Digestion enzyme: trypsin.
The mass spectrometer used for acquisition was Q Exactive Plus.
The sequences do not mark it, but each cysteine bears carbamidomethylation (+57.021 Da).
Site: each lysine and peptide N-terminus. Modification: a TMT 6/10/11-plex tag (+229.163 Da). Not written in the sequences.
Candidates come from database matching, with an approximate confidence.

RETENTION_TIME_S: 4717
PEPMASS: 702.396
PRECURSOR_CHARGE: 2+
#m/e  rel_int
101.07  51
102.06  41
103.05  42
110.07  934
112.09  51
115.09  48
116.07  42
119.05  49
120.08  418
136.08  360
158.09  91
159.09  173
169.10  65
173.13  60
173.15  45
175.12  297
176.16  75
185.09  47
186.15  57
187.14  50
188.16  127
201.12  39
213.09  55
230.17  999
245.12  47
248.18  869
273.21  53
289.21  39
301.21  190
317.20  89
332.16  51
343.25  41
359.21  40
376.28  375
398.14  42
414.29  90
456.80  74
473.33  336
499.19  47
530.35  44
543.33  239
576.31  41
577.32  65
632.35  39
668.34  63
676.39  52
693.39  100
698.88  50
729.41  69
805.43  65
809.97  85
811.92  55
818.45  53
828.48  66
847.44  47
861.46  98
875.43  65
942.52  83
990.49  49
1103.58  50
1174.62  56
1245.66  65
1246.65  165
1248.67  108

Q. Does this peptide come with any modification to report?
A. The answer is no.

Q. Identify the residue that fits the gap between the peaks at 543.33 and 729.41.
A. The gap amounts to 186.08; the matching residue is tryptophan (W) at residue mass 186.08.

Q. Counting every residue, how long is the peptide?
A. Its length is 11 residues.

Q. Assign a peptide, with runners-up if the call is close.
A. ALEWVGGISSR [very high]

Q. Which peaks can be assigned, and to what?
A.
102.06 → imm E
112.09 → imm R-17
158.09 → y1-17
159.09 → imm W
175.12 → y1
230.17 → cleaved tag
245.12 → y2-17
273.21 → a1
301.21 → b1
332.16 → y3-17
414.29 → b2
543.33 → b3
576.31 → y6
693.39 → p-18(2+)
729.41 → b4
828.48 → b5
861.46 → y8
942.52 → b7
990.49 → y9
1103.58 → y10

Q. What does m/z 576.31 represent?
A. The signal at m/z 576.31 corresponds to y6, namely the last 6 residues (GGISSR), charge 1+.

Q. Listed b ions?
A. b1, b2, b3, b4, b5 and b7.